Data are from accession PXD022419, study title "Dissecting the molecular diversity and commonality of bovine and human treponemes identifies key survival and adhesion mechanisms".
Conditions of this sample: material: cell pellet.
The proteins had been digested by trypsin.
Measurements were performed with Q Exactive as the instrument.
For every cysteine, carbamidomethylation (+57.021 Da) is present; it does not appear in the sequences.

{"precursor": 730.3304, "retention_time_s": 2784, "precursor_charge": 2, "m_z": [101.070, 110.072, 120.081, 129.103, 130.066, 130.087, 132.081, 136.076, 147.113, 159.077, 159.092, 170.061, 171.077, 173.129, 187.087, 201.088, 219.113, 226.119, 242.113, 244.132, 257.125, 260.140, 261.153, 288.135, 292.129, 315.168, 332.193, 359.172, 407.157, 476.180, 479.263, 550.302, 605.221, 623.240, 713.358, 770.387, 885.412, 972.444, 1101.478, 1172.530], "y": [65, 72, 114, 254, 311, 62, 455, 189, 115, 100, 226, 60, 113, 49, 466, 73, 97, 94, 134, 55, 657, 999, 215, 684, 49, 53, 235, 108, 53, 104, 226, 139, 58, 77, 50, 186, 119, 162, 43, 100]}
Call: TWAESN(deam)GYAFANK (0.99)
Calculated mass: 1458.6416 Da; Precursor mass error: +3.2 ppm; Bond coverage: 11 of 12; Protein match: BIG2 domain-containing protein (HMPREF9195_01118, A0AA87TEW6); Order taken from the database: T1-W2
Annotated peaks: 260.14: a2+; 288.14: b2+; 129.10: y1-H2O+; 332.19: y3+; 479.26: y4+; 159.09: imm(W); 261.15: y2+; 136.08: imm(Y); 770.39: y7+; 972.44: y9+; 550.30: y5+; 885.41: y8+; 147.11: y1+; 120.08: imm(F); 359.17: b3+; 1172.53: y11+; 219.11: int(AF); 201.09: int(AE); 130.09: y1-NH3+; 244.13: y2-NH3+; 315.17: y3-NH3+; 407.16: int(N(deam)GYA); 713.36: y6+; 292.13: int(GYA); 1101.48: y10+